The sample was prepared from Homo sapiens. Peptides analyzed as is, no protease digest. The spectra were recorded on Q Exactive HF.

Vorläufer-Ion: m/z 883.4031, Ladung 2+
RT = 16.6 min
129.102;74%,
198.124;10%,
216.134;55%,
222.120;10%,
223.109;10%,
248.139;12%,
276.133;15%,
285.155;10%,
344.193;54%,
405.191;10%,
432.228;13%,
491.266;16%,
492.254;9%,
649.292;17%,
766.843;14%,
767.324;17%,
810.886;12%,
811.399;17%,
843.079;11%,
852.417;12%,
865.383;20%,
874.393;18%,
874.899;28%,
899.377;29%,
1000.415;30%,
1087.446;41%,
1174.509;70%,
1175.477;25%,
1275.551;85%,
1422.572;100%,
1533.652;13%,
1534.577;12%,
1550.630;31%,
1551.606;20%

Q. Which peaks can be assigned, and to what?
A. 649.292 y6, 899.377 y8 +SY, 1000.415 y9 +T, 1087.446 y10 +S, 1174.509 y11 +S, 1275.551 y12 +T, 1422.572 y13 +F, 1550.630 y14 +Q, 216.134 b2 +SK, 344.193 b3 +Q, 491.266 b4 +F, 1533.652 y14-17, 766.843 y14-18^2+, 767.324 y14-17^2+, 198.124 b2-18, 874.393 parent-18^2+, 874.899 parent-17^2+, 248.139 internal QF-28, 276.133 internal QF

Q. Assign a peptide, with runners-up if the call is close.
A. {"SKQFTSSTSYNRGDST": "99%"}

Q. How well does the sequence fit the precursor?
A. By calculation the m/z is 883.4030, which means an error of +0.1 ppm.

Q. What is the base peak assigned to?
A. The peak at m/z 1422.572 belongs to y13, i.e. the last 13 residues (FTSSTSYNRGDST), charge 1+.

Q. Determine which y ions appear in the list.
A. y6, y8, y9, y10, y11, y12, y13 and y14.

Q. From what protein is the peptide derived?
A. Fibrinogen alpha chain (FGA, P02671), residues 580 to 595.